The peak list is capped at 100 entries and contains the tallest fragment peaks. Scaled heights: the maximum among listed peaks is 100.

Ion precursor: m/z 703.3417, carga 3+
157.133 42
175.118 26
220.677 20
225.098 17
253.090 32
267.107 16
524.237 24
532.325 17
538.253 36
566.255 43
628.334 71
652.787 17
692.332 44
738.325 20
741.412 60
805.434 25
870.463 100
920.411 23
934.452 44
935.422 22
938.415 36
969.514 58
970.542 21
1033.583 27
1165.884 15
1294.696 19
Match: AIDHEVEGSHVEIGM[Oxidation]ELAR 0.90
PTMs: oxidation on M15
Molecular formula: C88H142N26O32S
Calculated monoisotopic mass: 2107.0004 Da
Error: +1.4 ppm
Cleavages seen: 7 of 18
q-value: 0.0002
From protein: Ribonuclease Y (rny, P67282)
Location: 387-405
Measured neutral mass: 2107.003 Da
Annotation:
- y(8)-CH4SO, 870.463
- y(6)-CH4SO, 628.334
- y(6), 692.332
- y(8), 934.452
- b(5), 566.255
- a(2), 157.133
- b(9), 938.415
- b(10)(2+), 538.253
- y(1), 175.118
- y(7), 805.434
- b(9)-H2O, 920.411

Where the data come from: Taxon: Streptococcus pneumoniae TIGR4. Recorded for this sample: strain: TIGR4; material: purified 70S ribosome; genotype: wild type; extract: in-gel trypsin digest, three gel slices. The protein sample was treated with trypsin for digestion. Measured on Q Exactive HF.